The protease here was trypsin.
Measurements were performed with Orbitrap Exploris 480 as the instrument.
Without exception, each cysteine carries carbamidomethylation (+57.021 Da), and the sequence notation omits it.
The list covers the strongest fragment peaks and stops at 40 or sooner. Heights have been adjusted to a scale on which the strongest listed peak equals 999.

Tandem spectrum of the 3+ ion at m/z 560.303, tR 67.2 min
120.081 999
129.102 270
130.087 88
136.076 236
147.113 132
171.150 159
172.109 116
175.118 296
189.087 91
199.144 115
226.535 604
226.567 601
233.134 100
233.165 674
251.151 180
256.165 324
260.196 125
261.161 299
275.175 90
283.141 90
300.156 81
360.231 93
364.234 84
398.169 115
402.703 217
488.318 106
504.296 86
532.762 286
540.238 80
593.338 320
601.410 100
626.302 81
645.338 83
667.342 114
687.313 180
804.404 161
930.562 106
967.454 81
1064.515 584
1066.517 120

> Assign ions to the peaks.
y1+ +R (175.12) | y5+ (667.34) | y6+ +H (804.40) | y6++ (402.70) | y7+ +Y (967.45) | y8+ +P (1064.52) | y8++ (532.76) | b2+ +FL (261.16) | b3+ +V (360.23) | a2+ (233.17) | int. VV-CO (171.15) | int. VV (199.14) | int. VVG (256.17) | imm(F) (120.08) | imm(Y) (136.08)

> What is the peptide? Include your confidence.
1. FLVVGVPYHSEYLR (0.99)

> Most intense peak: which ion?
You are looking at imm(F) at m/z 120.081, which corresponds to the immonium ion of phenylalanine.